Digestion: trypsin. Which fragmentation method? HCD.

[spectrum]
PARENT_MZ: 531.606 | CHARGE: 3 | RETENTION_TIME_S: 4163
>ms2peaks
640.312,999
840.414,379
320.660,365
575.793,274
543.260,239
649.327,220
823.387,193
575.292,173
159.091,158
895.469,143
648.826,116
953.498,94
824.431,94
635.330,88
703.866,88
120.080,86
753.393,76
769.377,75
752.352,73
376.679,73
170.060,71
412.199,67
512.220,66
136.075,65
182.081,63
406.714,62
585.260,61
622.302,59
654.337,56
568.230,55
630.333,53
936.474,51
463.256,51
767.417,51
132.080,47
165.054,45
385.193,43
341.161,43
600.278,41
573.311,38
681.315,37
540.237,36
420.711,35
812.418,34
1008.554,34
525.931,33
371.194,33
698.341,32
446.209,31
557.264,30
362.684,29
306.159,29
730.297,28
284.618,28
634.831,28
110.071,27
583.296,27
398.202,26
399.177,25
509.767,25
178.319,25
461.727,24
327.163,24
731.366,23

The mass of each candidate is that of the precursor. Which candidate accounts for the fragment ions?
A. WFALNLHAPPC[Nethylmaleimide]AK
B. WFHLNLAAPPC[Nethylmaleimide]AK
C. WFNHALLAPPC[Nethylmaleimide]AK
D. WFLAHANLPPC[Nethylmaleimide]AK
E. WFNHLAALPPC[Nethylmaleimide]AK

Result: E, WFNHLAALPPC[Nethylmaleimide]AK. Looking at matched b and y ions, we get 7 for A, 9 for B, 13 for C, 10 for D and 18 for E.

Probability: 99%
Interpreted peaks: y3 446.209; y4 543.260; y5 640.312; y5^2 320.660; y6 753.393; y7 824.431; y8 895.469; y9 1008.554; y10^2 573.311; y11^2 630.333; y12^2 703.866; b4 585.260; b5 698.341; b6 769.377; b6^2 385.193; b7 840.414; b7^2 420.711; b8 953.498; b4-17 568.230; b4-17^2 284.618; b5-17 681.315; b5-17^2 341.161; b6-17 752.352; b6-17^2 376.679; b7-17 823.387; b7-17^2 412.199; b8-17 936.474; a2 306.159; a4 557.264; a7 812.418; p-17^3 525.931; internal FNH 399.177; imm(H) 110.071; imm(F) 120.080; imm(W) 159.091